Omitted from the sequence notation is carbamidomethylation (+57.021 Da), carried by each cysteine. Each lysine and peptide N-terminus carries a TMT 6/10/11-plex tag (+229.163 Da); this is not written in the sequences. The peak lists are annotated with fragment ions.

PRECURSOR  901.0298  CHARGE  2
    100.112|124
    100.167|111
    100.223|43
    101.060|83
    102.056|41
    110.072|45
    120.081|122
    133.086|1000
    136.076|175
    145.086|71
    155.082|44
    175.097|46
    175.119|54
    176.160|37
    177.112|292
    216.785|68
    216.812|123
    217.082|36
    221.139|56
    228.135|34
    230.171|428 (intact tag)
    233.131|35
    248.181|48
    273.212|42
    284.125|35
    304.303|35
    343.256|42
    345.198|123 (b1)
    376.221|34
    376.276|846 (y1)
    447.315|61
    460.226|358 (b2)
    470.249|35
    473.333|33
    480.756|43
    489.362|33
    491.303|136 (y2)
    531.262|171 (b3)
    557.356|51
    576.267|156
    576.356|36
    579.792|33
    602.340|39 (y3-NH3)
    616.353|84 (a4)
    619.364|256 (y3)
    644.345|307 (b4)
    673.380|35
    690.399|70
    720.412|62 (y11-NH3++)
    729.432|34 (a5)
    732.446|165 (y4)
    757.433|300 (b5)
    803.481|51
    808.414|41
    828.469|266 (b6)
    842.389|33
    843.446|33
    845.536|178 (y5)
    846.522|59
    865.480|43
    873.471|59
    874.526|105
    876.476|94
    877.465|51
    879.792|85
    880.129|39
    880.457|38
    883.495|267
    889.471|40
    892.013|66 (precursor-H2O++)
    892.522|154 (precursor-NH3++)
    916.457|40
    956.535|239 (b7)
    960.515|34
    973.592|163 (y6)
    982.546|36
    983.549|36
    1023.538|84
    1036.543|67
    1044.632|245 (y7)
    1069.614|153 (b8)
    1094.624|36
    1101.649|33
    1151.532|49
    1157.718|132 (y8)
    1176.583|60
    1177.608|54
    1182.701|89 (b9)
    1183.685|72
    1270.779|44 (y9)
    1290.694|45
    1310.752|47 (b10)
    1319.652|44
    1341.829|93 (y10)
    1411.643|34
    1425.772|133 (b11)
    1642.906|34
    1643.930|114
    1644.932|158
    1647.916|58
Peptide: DN(+0.98)ALLAQLIQDK - very strong
Modifications: deamidation on N2; Mass error: +2.9 ppm; Cleavages seen: 11 of 11; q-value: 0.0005; Protein's organism: Rattus norvegicus

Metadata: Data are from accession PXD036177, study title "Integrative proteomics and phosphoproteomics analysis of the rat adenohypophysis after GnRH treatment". The analysed material came from Rattus norvegicus. Recorded for this sample: material: adenohypophysis; multiplexed conditions: negative control and GnRH (gonadorelin) treated. Protein cleavage by trypsin. Instrument = Q Exactive HF; fragmentation = HCD.